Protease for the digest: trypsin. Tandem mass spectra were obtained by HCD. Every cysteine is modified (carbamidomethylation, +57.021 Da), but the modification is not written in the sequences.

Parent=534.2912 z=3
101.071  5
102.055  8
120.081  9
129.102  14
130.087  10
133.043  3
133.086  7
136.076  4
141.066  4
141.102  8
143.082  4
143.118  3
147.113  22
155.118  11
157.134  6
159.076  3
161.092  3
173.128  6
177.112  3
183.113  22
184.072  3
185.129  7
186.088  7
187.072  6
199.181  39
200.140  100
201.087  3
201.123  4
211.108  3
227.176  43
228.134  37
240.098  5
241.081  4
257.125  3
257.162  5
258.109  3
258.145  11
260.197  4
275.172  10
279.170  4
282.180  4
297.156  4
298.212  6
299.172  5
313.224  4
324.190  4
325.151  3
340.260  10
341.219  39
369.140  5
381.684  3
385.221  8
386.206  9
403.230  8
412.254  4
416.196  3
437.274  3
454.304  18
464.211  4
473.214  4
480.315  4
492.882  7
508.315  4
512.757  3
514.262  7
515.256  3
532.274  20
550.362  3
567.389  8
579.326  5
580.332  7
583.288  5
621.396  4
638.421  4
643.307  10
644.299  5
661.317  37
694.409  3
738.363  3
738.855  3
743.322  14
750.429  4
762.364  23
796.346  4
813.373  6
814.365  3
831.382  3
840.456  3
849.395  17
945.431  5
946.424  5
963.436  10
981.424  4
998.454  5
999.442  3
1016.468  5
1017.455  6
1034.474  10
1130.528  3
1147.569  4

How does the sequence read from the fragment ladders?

Converting the precursor at m/z 534.2912 (3+) to neutral mass gives 1599.852 Da.

y series, C-terminal end first, starting from the mass of water plus a proton (19.018):
y1 147.113: +128.095 = K
y2 275.172: +128.059 = Q
y3 403.230: +128.058 = Q
y4 532.274: +129.044 = E
y5 661.317: +129.043 = E
y6 762.364: +101.047 = T
y7 849.395: +87.031 = S
y8 963.436: +114.041 = N
y9 1034.474: +71.038 = A
y10 1147.569: +113.095 = L/I
What is left from the last y ion to MH+: 453.29 = a gap, not read here

With a proton (1.007) as the starting point, the b ladder from the N-terminus reads:
b2 228.134: +227.127 = a gap that could be A + R, or L/I + N, or Q + V
b3 341.219: +113.085 = L/I
b4 454.304: +113.085 = L/I
b5 567.389: +113.085 = L/I
b6 638.421: +71.032 = A

These steps get as far as [227.127]LLLANSTEEQQK, leaving the gaps open. L is written for L/I.

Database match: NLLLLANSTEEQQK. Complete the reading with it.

227.127 Da is NL, whose residues add up to 227.127.
The whole peptide comes to 1599.847 Da, against 1599.852 measured.

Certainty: very high
Ion assignments: 147.11 -> y1+; 275.17 -> y2+; 403.23 -> y3+; 532.27 -> y4+; 661.32 -> y5+; 762.36 -> y6+; 381.68 -> y6++; 849.40 -> y7+; 963.44 -> y8+; 1034.47 -> y9+; 1147.57 -> y10+; 228.13 -> b2+; 341.22 -> b3+; 454.30 -> b4+; 567.39 -> b5+; 638.42 -> b6+; 129.10 -> y1-H2O+; 130.09 -> y1-NH3+; 257.16 -> y2-H2O+; 258.15 -> y2-NH3+; 385.22 -> y3-H2O+; 386.21 -> y3-NH3+; 514.26 -> y4-H2O+; 643.31 -> y5-H2O+; 831.38 -> y7-H2O+; 416.20 -> y7-H2O++; 945.43 -> y8-H2O+; 473.21 -> y8-H2O++; 1016.47 -> y9-H2O+; 1017.46 -> y9-NH3+; 1130.53 -> y10-NH3+; 211.11 -> b2-NH3+; 324.19 -> b3-NH3+; 437.27 -> b4-NH3+; 550.36 -> b5-NH3+; 621.40 -> b6-NH3+; 200.14 -> a2+; 313.22 -> a3+; 157.13 -> internal-LA-CO; 185.13 -> internal-LA; 186.09 -> internal-AN; 199.18 -> internal-LL-CO; 227.18 -> internal-LL; 240.10 -> internal-EQ-H2O; 257.13 -> internal-QQ; 258.11 -> internal-EQ; 298.21 -> internal-LLA; 299.17 -> internal-LAN; 340.26 -> internal-LLL; 412.25 -> internal-LLAN; 101.07 -> imm Q; 102.06 -> imm E